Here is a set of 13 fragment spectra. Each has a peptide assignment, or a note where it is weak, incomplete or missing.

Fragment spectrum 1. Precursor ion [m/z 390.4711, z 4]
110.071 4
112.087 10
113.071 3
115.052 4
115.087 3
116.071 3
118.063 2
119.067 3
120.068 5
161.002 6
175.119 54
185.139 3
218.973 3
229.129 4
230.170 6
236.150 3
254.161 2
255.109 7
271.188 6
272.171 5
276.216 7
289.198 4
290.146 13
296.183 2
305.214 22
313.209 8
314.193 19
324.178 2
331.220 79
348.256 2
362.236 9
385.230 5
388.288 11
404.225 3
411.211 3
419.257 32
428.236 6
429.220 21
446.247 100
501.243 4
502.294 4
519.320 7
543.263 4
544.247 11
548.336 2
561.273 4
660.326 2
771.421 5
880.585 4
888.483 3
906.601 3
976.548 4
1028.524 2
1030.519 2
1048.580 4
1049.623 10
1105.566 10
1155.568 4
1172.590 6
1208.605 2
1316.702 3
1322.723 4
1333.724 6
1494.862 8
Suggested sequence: [TMTpro]-GGM[Oxidation]K[TMTpro]DDRR
ID confidence: fairly high, 95%
Other contenders: none in contention
Bond coverage: 6 of 7
Identified fragments: 175.119 is y1 +R, 331.220 is y2 +R, 446.247 is y3 +D, 561.273 is y4 +D, 362.236 is b1 +[TMTpro]-G, 419.257 is b2 +G, 313.209 is y2-H2O, 314.193 is y2-NH3, 428.236 is y3-H2O, 429.220 is y3-NH3, 543.263 is y4-H2O, 544.247 is y4-NH3, 976.548 is y5-NH3, 502.294 is b3-CH4SO, 1049.623 is b5-CH4SO, 548.336 is int K[TMTpro]D, 112.087 is imm. R-NH3, 305.214 is tag ion

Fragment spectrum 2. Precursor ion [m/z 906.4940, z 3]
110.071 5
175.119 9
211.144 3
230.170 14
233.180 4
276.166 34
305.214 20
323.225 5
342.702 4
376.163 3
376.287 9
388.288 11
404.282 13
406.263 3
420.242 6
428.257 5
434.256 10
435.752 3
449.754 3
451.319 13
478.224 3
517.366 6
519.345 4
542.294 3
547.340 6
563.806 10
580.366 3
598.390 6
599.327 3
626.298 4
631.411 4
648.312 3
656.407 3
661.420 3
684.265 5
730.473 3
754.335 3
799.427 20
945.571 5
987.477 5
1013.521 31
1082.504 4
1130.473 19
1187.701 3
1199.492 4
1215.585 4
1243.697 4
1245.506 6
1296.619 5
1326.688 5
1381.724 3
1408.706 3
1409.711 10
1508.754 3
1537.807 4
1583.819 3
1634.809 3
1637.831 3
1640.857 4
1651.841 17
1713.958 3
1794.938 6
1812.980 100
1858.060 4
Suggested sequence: no reliable match

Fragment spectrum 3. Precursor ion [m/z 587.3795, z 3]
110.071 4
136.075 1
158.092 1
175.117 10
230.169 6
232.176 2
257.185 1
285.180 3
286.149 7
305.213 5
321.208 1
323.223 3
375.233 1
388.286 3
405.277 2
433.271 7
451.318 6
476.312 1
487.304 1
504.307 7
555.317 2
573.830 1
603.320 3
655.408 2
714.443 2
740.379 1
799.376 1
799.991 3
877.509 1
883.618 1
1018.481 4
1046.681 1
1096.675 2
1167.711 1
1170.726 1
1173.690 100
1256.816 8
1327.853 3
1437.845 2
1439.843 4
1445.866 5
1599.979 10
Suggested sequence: [TMTpro]-QAPLYK[TMTpro]K[TMTpro]
ID confidence: fairly high, 85%
Other contenders: none in contention
Bond coverage: 5 of 6
Identified fragments: 451.318 is y1 +K[TMTpro], 883.618 is y2 +K[TMTpro], 1046.681 is y3 +Y, 1256.816 is y5 +PL, 1327.853 is y6 +A, 433.271 is b1 +[TMTpro]-Q, 504.307 is b2 +A, 714.443 is b4 +PL, 877.509 is b5 +Y, 655.408 is b6^2 +K[TMTpro], 405.277 is a1, 476.312 is a2, 136.075 is imm. Y, 305.213 is tag ion

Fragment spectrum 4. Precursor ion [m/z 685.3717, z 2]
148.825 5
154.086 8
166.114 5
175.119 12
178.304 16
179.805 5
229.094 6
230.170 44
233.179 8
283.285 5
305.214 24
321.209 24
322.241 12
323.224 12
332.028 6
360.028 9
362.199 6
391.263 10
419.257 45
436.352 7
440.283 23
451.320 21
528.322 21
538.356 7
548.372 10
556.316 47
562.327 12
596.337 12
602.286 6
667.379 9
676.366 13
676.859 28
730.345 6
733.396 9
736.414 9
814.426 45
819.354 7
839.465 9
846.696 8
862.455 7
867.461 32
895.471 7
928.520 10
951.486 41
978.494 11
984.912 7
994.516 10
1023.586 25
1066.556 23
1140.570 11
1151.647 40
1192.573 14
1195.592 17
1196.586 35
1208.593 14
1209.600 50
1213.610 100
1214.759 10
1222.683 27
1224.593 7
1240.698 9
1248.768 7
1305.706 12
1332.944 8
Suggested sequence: unassigned

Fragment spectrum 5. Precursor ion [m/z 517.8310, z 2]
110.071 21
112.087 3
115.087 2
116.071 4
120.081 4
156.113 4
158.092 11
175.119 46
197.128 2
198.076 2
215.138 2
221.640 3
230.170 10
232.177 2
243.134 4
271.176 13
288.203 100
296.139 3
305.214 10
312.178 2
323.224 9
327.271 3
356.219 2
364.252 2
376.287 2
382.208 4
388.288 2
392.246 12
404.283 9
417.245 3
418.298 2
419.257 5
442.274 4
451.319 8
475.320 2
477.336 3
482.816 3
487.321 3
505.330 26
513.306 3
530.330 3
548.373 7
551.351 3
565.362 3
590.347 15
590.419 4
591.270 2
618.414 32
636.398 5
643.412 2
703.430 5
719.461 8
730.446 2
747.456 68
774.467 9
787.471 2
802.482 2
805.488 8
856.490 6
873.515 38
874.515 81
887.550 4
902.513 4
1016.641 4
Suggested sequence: no confident match

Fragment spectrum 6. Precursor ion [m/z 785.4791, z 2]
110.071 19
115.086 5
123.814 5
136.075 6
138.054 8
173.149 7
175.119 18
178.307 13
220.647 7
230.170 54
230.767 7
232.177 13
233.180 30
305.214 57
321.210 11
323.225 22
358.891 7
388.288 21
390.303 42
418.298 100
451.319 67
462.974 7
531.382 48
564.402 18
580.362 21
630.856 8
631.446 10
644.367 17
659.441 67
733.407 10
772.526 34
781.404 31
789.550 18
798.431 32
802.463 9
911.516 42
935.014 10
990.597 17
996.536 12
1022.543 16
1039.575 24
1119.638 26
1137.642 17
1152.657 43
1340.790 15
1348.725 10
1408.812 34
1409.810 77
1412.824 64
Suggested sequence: no peptide assigned

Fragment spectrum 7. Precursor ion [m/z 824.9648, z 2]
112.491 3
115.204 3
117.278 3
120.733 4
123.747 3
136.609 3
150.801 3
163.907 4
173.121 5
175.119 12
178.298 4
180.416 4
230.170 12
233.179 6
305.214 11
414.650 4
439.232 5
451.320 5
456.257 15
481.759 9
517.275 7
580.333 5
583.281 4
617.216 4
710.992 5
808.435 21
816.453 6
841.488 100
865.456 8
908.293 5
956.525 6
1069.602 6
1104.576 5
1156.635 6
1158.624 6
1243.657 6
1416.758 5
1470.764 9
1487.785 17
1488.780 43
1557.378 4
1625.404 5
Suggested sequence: [TMTpro]-TSSLDGPAAAVLSR
ID confidence: fairly high, 95%
Other contenders: none in contention
Bond coverage: 8 of 13
Identified fragments: 175.119 is y1 +R, 841.488 is y9, 956.525 is y10 +D, 1069.602 is y11 +L, 1156.635 is y12 +S, 1243.657 is y13 +S, 580.333 is b3 +[TMTpro]-TSS, 808.435 is b5 +LD, 865.456 is b6 +G, 1104.576 is b9 +PAA, 816.453 is precursor-NH3^2, 305.214 is tag ion

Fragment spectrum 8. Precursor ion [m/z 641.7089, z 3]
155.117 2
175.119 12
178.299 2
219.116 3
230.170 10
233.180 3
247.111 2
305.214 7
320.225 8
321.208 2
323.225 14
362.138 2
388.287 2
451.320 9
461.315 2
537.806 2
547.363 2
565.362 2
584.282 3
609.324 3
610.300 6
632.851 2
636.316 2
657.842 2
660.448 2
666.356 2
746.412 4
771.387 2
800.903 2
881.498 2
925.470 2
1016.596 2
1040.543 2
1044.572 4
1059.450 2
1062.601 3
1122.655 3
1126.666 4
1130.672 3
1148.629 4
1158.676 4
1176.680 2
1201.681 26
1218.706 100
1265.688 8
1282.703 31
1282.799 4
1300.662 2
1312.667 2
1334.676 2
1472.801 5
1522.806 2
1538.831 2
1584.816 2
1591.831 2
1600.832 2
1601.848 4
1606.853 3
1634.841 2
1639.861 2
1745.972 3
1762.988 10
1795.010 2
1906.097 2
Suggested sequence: unassigned

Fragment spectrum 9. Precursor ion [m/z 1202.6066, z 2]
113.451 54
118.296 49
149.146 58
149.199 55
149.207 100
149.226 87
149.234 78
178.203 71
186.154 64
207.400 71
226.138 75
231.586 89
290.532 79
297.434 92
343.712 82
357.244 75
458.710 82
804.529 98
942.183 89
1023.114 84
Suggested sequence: none found

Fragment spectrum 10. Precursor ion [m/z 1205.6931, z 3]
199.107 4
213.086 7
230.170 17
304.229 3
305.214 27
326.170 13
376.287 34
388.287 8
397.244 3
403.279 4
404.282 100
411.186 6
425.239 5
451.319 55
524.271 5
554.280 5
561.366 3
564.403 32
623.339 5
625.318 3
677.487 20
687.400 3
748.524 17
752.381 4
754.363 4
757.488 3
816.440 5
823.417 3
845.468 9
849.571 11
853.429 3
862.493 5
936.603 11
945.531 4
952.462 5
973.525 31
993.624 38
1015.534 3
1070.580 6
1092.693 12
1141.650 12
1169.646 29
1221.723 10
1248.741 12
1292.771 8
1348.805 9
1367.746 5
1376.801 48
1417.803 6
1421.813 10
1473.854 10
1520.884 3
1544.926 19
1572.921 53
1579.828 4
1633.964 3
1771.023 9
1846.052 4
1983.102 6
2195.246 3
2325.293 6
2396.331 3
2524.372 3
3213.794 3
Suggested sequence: no peptide assigned

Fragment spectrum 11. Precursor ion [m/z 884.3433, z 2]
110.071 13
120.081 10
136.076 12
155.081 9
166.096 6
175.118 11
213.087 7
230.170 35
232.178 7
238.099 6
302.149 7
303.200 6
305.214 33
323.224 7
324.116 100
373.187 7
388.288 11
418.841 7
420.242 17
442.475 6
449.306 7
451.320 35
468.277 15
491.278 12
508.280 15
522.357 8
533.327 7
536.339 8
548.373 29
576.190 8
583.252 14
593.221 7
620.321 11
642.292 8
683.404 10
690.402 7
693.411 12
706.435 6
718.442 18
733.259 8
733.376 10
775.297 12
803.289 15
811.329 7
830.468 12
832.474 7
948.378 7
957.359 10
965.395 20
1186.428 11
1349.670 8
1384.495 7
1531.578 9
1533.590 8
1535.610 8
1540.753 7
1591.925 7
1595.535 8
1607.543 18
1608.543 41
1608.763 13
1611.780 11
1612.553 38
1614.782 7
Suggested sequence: [+304.2071]-C[+45.9877]EC[+45.9877]APGFAGPDC[+45.9877]R
ID confidence: medium, 70%
Other contenders: none in contention
Identified fragments: 175.118 is y1 +R, 324.116 is y2 +C[+45.9877], 593.221 is y5 +GPD, 811.329 is y7 +FA, 965.395 is y9 +PG, 583.252 is b2 +[+304.2071]-C[+45.9877]E, 803.289 is b4 +C[+45.9877]A, 957.359 is b6 +PG, 576.190 is y5-NH3, 948.378 is y9-NH3, 775.297 is a4, 302.149 is int PGF, 373.187 is int APGF, 120.081 is imm. F, 305.214 is tag ion

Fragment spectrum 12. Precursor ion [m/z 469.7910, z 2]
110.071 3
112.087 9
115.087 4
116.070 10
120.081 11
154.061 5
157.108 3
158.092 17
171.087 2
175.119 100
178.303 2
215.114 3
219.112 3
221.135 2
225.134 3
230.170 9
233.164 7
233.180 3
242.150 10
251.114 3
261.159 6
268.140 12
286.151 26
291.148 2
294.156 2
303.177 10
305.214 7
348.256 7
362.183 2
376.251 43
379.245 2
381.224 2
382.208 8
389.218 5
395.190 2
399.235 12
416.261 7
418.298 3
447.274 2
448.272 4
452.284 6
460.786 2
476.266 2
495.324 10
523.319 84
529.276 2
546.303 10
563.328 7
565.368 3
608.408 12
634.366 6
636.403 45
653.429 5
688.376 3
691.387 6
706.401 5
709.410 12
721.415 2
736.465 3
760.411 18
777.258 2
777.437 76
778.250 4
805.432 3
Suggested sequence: unidentified

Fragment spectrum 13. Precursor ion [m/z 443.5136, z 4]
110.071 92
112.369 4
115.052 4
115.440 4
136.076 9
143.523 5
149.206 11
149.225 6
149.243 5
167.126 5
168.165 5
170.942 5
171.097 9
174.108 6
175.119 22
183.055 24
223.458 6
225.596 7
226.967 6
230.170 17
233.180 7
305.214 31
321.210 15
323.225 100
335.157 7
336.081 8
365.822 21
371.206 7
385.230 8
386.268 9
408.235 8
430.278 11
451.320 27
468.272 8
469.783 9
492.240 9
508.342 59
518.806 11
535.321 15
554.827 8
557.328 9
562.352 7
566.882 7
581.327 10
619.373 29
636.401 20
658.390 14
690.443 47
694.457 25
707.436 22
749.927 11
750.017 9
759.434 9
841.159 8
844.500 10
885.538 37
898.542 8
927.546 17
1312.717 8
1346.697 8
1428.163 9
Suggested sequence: unidentified

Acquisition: Material from Mus musculus was analysed. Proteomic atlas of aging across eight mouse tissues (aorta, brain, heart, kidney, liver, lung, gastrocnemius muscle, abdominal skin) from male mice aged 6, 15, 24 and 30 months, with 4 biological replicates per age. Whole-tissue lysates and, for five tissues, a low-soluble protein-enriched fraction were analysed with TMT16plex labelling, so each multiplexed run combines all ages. Protein digestion was performed with trypsin. Measured on Orbitrap Fusion Lumos.